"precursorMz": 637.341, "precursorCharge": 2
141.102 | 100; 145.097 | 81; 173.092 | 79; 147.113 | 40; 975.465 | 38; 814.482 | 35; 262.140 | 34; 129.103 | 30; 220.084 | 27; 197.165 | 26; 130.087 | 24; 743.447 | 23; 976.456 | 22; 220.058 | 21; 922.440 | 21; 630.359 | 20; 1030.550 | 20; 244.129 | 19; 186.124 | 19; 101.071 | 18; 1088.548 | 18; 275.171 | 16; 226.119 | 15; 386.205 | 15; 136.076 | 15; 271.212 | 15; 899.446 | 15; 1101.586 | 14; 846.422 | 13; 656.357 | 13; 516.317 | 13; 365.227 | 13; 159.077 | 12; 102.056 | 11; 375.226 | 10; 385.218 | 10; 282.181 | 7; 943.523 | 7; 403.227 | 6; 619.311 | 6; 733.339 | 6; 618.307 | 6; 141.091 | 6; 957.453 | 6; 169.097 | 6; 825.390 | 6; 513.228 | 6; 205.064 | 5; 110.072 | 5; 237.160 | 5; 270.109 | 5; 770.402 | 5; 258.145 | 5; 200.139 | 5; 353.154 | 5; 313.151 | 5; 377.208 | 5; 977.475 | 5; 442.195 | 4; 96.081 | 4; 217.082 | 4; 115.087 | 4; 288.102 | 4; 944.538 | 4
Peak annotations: 147.113 y1 | 275.171 y2 | 403.227 y3 | 516.317 y4 | 630.359 y5 | 743.447 y6 | 814.482 y7 | 943.523 y8 | 1030.550 y9 | 1101.586 y10 | 173.092 b2 | 244.129 b3 | 129.103 y1-H2O | 130.087 y1-NH3 | 258.145 y2-NH3 | 385.218 y3-H2O | 386.205 y3-NH3 | 226.119 b3-H2O | 313.151 b4-H2O | 442.195 b5-H2O | 513.228 b6-H2O | 145.097 a2 | 159.077 internal AS | 217.082 internal SE | 101.071 immonium Q | 102.056 immonium E
Proposed sequence: TAASEALNLQQK, high, 99%
Protein match: Uncharacterized protein, isoform D (Dmel\CG18304, M9PCE3)
Location: 396-407
Measured neutral mass: 1272.667 Da

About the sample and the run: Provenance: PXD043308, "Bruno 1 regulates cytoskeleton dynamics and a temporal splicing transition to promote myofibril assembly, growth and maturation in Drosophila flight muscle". The origin of the sample is Drosophila melanogaster. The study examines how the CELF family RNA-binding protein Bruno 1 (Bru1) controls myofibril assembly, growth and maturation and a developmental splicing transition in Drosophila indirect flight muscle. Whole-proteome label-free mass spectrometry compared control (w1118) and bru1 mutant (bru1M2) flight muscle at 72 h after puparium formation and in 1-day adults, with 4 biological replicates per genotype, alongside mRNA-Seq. Sample conditions: material: flight muscle. The proteins underwent trypsin digestion. MS/MS on Q Exactive HF, fragmentation by HCD.